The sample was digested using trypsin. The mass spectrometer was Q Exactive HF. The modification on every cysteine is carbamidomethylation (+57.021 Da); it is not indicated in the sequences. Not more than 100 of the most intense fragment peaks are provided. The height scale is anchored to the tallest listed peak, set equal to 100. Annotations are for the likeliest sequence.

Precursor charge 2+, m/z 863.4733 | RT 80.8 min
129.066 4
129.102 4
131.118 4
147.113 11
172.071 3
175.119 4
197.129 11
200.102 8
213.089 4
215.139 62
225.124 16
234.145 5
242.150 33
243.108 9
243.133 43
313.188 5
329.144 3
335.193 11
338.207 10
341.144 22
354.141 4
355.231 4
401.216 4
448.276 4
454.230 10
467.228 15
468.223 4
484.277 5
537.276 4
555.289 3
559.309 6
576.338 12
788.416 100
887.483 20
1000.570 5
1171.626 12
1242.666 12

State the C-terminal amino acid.
Lysine, symbol K.

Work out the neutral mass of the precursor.
(m/z − 1.00728) × 2 = 1724.932 Da.

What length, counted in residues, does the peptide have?
Its length is 16 residues.

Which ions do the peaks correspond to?
int. AG 129.066
y(1)-H2O 129.102
y(1) 147.113
int. GN 172.071
int. VP 197.129
int. QA 200.102
int. PD 213.089
a(2) 215.139
b(2)-H2O 225.124
y(2) 234.145
int. IQ 242.150
int. AGN 243.108
b(2) 243.133
int. IQA 313.188
y(3) 335.193
b(3)-H2O 338.207
int. PDQ 341.144
y(4) 448.276
int. PDQL 454.230
b(4) 484.277
y(5)-NH3 559.309
y(5) 576.338
y(7) 788.416
y(8) 887.483
y(9) 1000.570
y(11) 1171.626
y(12) 1242.666

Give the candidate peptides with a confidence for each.
EIIQAGNLVPDQLTSK, 0.99

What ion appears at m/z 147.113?
The signal at m/z 147.113 is annotated y(1): the last residue (K), charge 1+.